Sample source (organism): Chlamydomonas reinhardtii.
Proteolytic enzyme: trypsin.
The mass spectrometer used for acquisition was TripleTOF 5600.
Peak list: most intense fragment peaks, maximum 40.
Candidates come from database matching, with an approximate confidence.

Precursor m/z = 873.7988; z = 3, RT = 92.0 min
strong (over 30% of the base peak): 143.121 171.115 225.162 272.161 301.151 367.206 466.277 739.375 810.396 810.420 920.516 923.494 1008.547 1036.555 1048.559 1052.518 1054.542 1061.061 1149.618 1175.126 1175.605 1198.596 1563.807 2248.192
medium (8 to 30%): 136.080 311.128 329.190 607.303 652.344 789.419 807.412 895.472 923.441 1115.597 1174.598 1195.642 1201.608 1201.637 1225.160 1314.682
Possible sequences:
- VAVTGASGNIANHLLFMLASGEVYGK (good)
Chemical formula: C117H187N31O35S
Theoretical neutral mass: 2618.3527 Da
Backbone bonds with an ion: 12 of 25
From protein: malate dehydrogenase (NADP(+)) (NADP-mdh, Q9FNS5)
Residues: 73-98
Species: Chlamydomonas reinhardtii
Neutral mass: 2618.375 Da
Order taken from the database: V1-A2, T4-A6, S7-L14, G21-E22, Y24-K26
Fragment annotation: 367.21 y3 | 171.12 b2 | 739.38 y7 | 1175.61 y23^2 | 923.49 y9 | 1061.06 y20^2 | 466.28 y4 | 810.40 y8 | 272.16 int. AVT | 1052.52 y20-NH3^2 | 143.12 a2 | 1008.55 y19-H2O^2 | 1054.54 y10 | 652.34 y6 | 1174.60 b13-H2O | 1314.68 y12 | 1201.61 y11 | 1225.16 y24^2